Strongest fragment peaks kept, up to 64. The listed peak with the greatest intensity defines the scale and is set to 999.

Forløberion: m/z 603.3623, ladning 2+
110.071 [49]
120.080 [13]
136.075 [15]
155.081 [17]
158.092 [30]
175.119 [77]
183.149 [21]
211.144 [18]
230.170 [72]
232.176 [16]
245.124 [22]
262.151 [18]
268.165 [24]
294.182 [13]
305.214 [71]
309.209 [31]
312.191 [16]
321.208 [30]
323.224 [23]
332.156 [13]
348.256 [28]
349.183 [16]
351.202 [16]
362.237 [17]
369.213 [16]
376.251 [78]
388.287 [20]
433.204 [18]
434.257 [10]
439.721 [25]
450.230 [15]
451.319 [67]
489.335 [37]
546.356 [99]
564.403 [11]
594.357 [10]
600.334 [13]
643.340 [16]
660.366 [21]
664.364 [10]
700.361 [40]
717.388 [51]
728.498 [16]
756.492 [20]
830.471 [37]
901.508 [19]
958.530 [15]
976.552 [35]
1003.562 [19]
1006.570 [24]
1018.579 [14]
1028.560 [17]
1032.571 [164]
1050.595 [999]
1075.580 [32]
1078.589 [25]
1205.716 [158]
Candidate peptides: {"[TMTpro]-AIGPLTSSR": 0.99}
Mods: a TMTpro tag on the N-terminus
Calculated monoisotopic mass: 1204.7100 Da
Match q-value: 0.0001
Protein match: Cullin-7 (Cul7, Q8VE73)
Taxon: Mus musculus
Precursor neutral mass: 1204.710 Da
Order not shown by the fragments: P4-L5
Fragment matches:
mz,ion
175.12,y1
262.15,y2
349.18,y3
450.23,y4
660.37,y6
717.39,y7
830.47,y8
376.25,b1
489.34,b2
546.36,b3
756.49,b5
158.09,y1-NH3
245.12,y2-NH3
332.16,y3-NH3
433.20,y4-NH3
643.34,y6-NH3
700.36,y7-NH3
348.26,a1
728.50,a5
594.36,precursor-H2O^2
1205.72,precursor
268.17,IGP internal
294.18,PLT-H2O internal
312.19,PLT internal
369.21,GPLT internal
305.21,cleaved tag

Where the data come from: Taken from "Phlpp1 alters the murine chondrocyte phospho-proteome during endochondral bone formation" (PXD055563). Sample origin: Mus musculus. Recorded for this sample: material: chondrocytes; extract: total protein (unenriched); fraction: 10. The enzyme used for digestion was trypsin. Spectra from Orbitrap Fusion Lumos.